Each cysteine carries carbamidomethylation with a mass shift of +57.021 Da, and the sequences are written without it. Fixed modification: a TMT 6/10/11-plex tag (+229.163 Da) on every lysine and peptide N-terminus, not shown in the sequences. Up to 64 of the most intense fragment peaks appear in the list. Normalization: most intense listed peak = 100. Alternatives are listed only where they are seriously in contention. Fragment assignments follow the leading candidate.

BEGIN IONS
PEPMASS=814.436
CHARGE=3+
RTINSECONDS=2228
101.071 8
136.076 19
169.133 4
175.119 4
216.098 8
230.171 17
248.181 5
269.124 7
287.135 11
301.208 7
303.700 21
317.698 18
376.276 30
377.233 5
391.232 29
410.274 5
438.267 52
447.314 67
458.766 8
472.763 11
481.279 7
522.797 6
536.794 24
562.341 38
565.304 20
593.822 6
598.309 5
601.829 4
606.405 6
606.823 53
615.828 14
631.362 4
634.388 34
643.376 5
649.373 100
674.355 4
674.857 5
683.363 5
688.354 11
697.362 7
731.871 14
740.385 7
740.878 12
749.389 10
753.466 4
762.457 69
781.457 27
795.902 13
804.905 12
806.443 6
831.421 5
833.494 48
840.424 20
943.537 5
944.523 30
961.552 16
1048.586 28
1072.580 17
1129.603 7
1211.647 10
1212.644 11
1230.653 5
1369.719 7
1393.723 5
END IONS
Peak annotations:
649.373 y4
762.457 y5
447.314 y2
606.823 b9-H2O++
438.267 b2
833.494 y6
562.341 y3
634.388 b4
376.276 y1
944.523 b6
391.232 b5++
1048.586 y8
781.457 b5
536.794 b7++
840.424 b13++
565.304 b8++
136.076 immonium Y
317.698 b4++
230.171 whole tag
1072.580 b7
961.552 y7
615.828 b9++
731.871 b11-H2O++
795.902 b12-H2O++
804.905 b12++
740.878 b11++
287.135 int(QGT)
688.354 b10-H2O++
472.763 b6++
1212.644 b9-H2O
1211.647 y9
749.389 y12++
101.071 immonium Q
216.098 int(SQ)
301.208 b1
1369.719 y11
697.362 b10++
481.279 y7++
1129.603 b8
740.385 y12-H2O++
269.124 int(QGT-H2O)
1230.653 b9
410.274 a2
943.537 y7-H2O
831.421 b13-H2O++
1393.723 b10
753.466 a5
631.362 y4-H2O
Proposed peptides:
1. AHPVFYQGTYSQALSDAK: very high, 99%
Calculated mass: 2440.2793 Da
Bonds covered: 16 of 17
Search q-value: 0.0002
Order not shown by the fragments: P3-V4

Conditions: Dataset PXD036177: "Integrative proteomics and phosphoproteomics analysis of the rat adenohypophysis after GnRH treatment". The sample was prepared from Rattus norvegicus. Sample conditions: material: adenohypophysis; multiplexed conditions: negative control and GnRH (gonadorelin) treated. Proteins were cut into peptides with trypsin. The fragmentation method was HCD, and the measurements were made on Q Exactive HF.